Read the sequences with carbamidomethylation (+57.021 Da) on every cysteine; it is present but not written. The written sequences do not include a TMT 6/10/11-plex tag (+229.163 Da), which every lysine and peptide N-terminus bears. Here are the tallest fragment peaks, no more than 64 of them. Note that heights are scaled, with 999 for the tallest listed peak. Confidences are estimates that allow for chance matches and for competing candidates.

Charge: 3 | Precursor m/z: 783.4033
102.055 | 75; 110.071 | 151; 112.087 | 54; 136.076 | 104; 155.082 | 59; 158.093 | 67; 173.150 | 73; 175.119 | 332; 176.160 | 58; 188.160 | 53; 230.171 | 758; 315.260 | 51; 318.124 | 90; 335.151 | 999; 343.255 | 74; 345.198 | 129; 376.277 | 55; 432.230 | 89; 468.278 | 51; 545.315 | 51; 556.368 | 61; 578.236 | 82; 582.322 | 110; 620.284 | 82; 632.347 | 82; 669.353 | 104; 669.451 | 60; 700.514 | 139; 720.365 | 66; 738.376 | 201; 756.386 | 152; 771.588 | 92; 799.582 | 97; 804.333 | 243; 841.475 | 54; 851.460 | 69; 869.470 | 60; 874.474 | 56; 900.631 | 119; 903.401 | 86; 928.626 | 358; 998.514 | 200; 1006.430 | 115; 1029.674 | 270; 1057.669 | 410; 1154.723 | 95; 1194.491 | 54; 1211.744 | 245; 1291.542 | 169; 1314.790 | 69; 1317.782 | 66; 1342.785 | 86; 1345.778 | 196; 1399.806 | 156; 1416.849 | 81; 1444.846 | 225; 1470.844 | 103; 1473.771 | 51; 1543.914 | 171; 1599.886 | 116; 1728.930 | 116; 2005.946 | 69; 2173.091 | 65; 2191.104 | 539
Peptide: LKVEEPGMGAEEAVDCR, high
Modifications: only the fixed ones; Elemental formula: C93[13C]8H168N24[15N]2O33S2; Cleavages seen: 14 of 16; Protein match: Neurogenic locus notch homolog protein 3 (NOTCH3, Q9UM47); Residues: 1732-1748; Stretches of unproven order: A13-D15
Peaks accounted for:
175.119  y1+
335.151  y2+
620.284  y5+
1006.430  y9+
1194.491  y11+
1291.542  y12+
2005.946  y16+
343.255  b1+
700.514  b2+
799.582  b3+
928.626  b4+
1057.669  b5+
1154.723  b6+
1211.744  b7+
1342.785  b8+
1399.806  b9+
1470.844  b10+
1599.886  b11+
1728.930  b12+
158.093  y1-NH3+
318.124  y2-NH3+
315.260  a1+
771.588  a3+
900.631  a4+
1029.674  a5+
1314.790  a8+
155.082  internal PG
102.055  imm E
112.087  imm R-NH3
230.171  whole tag

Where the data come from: Sample source (organism): Homo sapiens. Sample conditions: strain: iPSC line with NKX2-1 GFP and SFTPC tdTomato reporters; material: iPSC-derived alveolar epithelial type 2 cells; genotype: doxycycline-inducible KRAS G12D in AAVS1; extract: whole proteome; tmt mix: doxycycline vs vehicle. Proteolysis: trypsin. These spectra were measured on Q Exactive HF-X. Charge deconvolution was applied to those fragments whose charge was readable.